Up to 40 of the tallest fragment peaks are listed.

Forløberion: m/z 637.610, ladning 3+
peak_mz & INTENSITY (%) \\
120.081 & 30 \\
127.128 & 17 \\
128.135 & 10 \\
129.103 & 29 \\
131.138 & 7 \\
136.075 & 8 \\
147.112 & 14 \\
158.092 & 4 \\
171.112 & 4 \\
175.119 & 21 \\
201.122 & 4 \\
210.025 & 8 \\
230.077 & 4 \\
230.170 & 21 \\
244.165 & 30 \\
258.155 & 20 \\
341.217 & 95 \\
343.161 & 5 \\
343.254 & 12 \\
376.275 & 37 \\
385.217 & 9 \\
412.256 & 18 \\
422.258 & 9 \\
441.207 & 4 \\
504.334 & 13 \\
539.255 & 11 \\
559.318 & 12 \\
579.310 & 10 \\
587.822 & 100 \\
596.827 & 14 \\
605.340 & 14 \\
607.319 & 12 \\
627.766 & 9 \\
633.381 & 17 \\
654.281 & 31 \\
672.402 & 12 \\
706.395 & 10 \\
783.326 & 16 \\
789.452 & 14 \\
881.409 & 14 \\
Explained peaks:
147.112: y1 +K
244.165: y2 +P
341.217: y3 +P
171.112: y3²⁺
412.256: y4 +A
559.318: y5 +F
672.402: y6 +L
258.155: b2 +RT
129.103: y1-H2O
385.217: y7-NH3²⁺
539.255: b5-H3PO4
654.281: b6-H3PO4
783.326: b7-H3PO4
627.766: b11-H3PO4²⁺
230.077: internal DN
343.161: internal DNL
120.081: imm(F)
ID: RTPS(ph)DDEEDNLFAPPK
Match probability: 0.90
Lower-ranked matches: RT(ph)PSDDEEDNLFAPPK (confidence 0.10)
Mods: phosphorylation on S4; Formula: C78H120N21O33P; Calculated mass: 1909.8095 Da; Backbone bonds with an ion: 7 of 15; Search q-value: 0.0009; Measured neutral mass: 1909.808 Da; Order taken from the database: R1-T2, P3-N10

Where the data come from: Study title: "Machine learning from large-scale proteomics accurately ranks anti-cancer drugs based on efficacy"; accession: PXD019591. This one is from Homo sapiens. The sample: material: cancer cell line. For digestion, trypsin was used. MS/MS acquired on Q Exactive Plus.